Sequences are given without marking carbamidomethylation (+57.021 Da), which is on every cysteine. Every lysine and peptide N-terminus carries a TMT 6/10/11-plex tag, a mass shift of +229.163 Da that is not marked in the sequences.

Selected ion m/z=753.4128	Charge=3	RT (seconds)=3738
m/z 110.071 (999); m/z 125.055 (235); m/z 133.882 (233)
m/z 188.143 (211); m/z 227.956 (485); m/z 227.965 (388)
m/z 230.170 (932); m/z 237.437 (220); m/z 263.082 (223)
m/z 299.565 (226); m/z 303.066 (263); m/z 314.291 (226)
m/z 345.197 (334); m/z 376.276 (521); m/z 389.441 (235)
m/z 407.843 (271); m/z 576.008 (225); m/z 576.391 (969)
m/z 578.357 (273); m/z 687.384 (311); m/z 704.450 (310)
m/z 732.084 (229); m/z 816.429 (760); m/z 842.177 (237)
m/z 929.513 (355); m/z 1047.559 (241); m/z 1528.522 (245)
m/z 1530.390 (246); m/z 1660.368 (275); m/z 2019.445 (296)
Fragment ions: 376.276 [y1], 576.391 [y3], 704.450 [y4], 345.197 [b1], 687.384 [b5], 816.429 [b6], 929.513 [b7], 110.071 [imm H], 230.170 [cleaved tag]
Likeliest peptide: DVSGVELLM[+15.9949]NNHQSLK
How sure: 90%
Mods: oxidation on M9
Chemical formula: C91[13C]8H166N24[15N]2O31S
Neutral mass: 2257.217 Da

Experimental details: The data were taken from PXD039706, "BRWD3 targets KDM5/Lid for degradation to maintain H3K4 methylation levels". The biological source of the sample is Drosophila melanogaster. Conditions of this sample: material: embryos; time: 18-24 h after egg laying; extract: anti-HA immunoprecipitation; mixed conditions: BRWD3-HA IP and Oregon-R control IP, 3 replicates each. Digested with trypsin. The mass spectrometer used was Orbitrap Fusion, with HCD as the fragmentation method.